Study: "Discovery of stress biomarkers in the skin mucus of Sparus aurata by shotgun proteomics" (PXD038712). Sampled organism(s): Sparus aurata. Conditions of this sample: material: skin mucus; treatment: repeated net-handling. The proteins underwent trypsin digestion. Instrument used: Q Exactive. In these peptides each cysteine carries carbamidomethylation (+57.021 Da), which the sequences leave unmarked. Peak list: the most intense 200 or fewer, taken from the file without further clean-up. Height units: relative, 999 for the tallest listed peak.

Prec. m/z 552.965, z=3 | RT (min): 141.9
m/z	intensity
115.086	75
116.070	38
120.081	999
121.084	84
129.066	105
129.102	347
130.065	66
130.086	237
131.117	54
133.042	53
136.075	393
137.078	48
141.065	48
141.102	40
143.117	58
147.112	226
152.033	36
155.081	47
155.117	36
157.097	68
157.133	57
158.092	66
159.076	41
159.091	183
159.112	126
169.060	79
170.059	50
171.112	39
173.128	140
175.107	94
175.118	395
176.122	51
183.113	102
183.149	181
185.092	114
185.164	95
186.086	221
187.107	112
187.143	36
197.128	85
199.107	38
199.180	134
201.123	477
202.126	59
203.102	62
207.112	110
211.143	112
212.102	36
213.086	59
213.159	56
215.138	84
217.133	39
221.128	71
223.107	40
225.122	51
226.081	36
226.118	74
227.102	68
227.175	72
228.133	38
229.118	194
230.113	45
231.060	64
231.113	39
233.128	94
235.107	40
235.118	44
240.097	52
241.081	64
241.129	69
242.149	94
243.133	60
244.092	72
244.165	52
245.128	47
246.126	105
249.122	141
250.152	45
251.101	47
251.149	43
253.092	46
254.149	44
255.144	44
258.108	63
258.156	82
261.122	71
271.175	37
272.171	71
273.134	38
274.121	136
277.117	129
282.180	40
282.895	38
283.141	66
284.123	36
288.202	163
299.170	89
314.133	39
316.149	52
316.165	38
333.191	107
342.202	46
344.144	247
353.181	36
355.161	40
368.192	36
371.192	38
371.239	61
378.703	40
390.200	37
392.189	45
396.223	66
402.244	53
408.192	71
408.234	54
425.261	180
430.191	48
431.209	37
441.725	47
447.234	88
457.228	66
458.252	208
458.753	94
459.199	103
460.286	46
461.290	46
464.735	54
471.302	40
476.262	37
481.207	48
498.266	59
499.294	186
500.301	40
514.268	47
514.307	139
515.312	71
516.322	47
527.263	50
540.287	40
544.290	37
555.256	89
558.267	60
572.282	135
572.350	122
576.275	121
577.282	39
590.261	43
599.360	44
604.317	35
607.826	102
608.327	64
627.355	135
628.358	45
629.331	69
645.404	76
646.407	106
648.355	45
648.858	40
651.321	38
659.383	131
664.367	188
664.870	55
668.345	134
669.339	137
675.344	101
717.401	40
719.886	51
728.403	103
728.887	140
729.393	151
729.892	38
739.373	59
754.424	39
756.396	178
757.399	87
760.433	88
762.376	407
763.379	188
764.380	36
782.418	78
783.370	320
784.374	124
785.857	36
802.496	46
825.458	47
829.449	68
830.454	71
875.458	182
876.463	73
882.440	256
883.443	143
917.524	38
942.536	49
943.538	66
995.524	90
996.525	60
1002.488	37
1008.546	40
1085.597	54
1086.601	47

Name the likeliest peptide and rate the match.
* GQICLPIISVENWK: 0.99

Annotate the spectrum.
129.10 (y1-H2O+), 130.09 (y1-NH3+), 133.04 (immonium C(cam)), 147.11 (y1+), 158.09 (a2+), 159.09 (immonium W), 169.06 (b2-NH3+), 186.09 (b2+), 271.18 (a3+), 299.17 (b3+), 316.15 (internal-SVE), 316.17 (y2-NH3+), 333.19 (y2+), 430.19 (internal-SVEN), 447.23 (y3+), 459.20 (b4+), 544.29 (a5+), 555.26 (b5-NH3+), 558.27 (y4-H2O+), 572.28 (b5+), 576.28 (y4+), 577.28 (y4+ M+1), 651.32 (b6-H2O+), 669.34 (b6+), 675.34 (y5+), 754.42 (a7+), 762.38 (y6+), 763.38 (y6+ M+1), 764.38 (y6+ M+2), 782.42 (b7+), 875.46 (y7+), 876.46 (y7+ M+1), 1085.60 (y9+), 1086.60 (y9+ M+1)

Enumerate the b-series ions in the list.
b2, b3, b4, b5, b6 and b7.

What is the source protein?
E2 ubiquitin-conjugating enzyme (ube2l3a, A0A671TQB6), residues 83 to 96.

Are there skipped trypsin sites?
Missed cleavages: none.

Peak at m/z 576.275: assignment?
The ion y4+ accounts for m/z 576.275: the last 4 residues (ENWK), charge 1+.